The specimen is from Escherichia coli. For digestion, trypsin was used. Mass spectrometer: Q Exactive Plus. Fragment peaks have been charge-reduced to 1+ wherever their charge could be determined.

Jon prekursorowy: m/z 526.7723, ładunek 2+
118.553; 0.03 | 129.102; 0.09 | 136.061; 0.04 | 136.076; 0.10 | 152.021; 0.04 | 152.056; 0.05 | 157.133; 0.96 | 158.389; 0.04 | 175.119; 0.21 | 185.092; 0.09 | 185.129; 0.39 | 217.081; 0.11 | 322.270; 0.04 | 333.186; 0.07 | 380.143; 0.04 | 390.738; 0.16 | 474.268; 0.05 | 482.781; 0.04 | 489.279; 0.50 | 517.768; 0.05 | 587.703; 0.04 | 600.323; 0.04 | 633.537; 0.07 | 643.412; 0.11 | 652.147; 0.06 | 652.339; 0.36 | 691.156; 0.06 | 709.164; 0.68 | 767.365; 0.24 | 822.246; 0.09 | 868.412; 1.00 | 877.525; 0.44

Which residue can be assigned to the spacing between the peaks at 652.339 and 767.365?
The match is aspartate (D): gap 115.026, residue mass 115.027.

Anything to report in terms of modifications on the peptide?
No, none to report.

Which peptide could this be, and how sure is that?
AITDYGVTGR
Match probability: 0.99

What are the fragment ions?
mz,ion
175.12,y1
333.19,y3
489.28,y5
652.34,y6
767.37,y7
868.41,y8
185.13,b2
157.13,a2
517.77,prec-H2O^2+
217.08,int(TD)
380.14,int(TDY)
136.08,imm(Y)

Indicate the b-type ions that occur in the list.
b2.

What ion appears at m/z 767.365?
Peak m/z 767.365 -> y7: the last 7 residues (DYGVTGR), charge 1+.

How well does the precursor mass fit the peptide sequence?
A theoretical m/z of 526.7722 puts the error at +0.2 ppm.